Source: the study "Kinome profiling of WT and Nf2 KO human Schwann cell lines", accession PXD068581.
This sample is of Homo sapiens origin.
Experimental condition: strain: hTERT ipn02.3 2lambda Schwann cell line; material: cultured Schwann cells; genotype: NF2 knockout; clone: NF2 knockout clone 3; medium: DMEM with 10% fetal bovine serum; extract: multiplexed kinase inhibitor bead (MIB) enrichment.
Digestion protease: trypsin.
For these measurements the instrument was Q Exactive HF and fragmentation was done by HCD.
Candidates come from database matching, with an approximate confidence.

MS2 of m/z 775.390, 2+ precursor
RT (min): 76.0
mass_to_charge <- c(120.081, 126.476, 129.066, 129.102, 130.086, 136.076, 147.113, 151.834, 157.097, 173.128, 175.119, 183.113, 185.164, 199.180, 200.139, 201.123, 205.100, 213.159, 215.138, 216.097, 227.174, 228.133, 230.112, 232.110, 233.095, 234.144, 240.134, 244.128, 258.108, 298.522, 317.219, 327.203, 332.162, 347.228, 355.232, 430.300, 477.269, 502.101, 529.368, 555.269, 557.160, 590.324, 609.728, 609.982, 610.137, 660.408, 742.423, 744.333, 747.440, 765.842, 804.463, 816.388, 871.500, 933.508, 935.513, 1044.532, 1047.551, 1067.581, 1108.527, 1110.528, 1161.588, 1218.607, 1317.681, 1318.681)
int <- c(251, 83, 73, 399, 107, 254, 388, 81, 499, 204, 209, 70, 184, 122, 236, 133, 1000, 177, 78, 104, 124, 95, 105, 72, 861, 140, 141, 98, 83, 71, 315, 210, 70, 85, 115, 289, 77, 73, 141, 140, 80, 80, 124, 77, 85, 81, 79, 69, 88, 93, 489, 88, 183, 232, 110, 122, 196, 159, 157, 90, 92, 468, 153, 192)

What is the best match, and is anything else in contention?
TMVGNNEGSMVLGLK [very strong, 99%]

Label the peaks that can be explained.
| m/z | ion |
|---|---|
| 205.10 | a2 |
| 233.10 | b2 |
| 157.10 | int. VG |
| 804.46 | y8 |
| 1218.61 | y12 |
| 129.10 | y1-H2O |
| 147.11 | y1 |
| 317.22 | y3 |
| 430.30 | y4 |
| 933.51 | y9 |
| 1047.55 | y10 |
| 1318.68 | y13 iso1 |
| 185.16 | int. VL-CO |
| 213.16 | int. VL |
| 1317.68 | y13 |
| 529.37 | y5 |
| 130.09 | y1-NH3 |
| 1161.59 | y11 |
| 747.44 | y7 |
| 660.41 | y6 |
| 332.16 | b3 |

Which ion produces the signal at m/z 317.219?
Ion: y3. m/z: 317.219. Corresponds to the last 3 residues (GLK), charge 1+.

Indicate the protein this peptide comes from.
Sorting and assembly machinery component 50 homolog (SAMM50, Q9Y512), residues 134 to 148.

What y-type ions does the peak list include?
y1, y3, y4, y5, y6, y7, y8, y9, y10, y11, y12 and y13.